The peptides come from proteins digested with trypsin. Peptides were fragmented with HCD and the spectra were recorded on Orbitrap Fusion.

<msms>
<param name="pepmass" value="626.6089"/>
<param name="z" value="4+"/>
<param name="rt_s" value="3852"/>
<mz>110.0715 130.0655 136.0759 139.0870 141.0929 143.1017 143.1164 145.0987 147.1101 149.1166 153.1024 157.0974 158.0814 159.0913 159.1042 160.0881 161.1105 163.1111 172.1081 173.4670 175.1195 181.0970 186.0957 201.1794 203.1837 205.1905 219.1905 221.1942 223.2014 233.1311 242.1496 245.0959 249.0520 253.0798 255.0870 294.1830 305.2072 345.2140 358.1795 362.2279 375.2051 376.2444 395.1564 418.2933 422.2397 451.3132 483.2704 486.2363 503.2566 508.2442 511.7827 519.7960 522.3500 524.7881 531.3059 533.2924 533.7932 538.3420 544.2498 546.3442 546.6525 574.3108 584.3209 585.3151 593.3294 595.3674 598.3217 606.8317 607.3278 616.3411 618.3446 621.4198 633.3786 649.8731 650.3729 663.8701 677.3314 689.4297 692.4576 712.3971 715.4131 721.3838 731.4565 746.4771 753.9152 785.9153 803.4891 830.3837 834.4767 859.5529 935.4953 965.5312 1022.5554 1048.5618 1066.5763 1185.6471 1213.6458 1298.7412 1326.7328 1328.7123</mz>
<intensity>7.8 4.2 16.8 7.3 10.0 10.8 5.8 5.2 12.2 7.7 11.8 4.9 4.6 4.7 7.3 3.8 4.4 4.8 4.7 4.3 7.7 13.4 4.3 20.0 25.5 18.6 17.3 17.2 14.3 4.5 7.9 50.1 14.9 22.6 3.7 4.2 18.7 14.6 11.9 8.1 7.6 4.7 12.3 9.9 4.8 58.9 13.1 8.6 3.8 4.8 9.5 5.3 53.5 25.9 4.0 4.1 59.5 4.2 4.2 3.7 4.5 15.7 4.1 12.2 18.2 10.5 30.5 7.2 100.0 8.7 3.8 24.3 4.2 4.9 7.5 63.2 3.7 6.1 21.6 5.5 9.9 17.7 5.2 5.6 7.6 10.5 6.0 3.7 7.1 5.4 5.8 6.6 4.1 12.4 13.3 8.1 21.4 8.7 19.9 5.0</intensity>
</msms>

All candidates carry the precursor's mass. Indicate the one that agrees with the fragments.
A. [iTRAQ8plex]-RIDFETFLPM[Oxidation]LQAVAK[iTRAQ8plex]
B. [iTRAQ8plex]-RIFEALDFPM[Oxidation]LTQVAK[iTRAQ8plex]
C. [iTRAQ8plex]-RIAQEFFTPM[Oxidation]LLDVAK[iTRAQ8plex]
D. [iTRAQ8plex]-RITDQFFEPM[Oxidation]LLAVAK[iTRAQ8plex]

The peptide is [iTRAQ8plex]-RIDFETFLPM[Oxidation]LQAVAK[iTRAQ8plex] (A).

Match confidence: 99%
Fragment ions: 242.1496 int(LQ); 245.0959 int(PM[Oxidation]); 345.2140 b3^2; 358.1795 int(LPM[Oxidation]); 451.3132 y1; 483.2704 b5^2; 486.2363 int(PM[Oxidation]LQ); 522.3500 y2; 524.7881 b6-H2O^2; 533.7932 b6^2; 598.3217 b7-H2O^2; 607.3278 b7^2; 621.4198 y3; 663.8701 b8^2; 689.4297 b3; 692.4576 y4; 712.3971 b9^2; 785.9153 b10^2; 803.4891 y5-NH3; 834.4767 y12^2; 965.5312 b5; 1048.5618 b6-H2O; 1066.5763 b6; 1185.6471 a7; 1213.6458 b7; 1298.7412 a8; 1326.7328 b8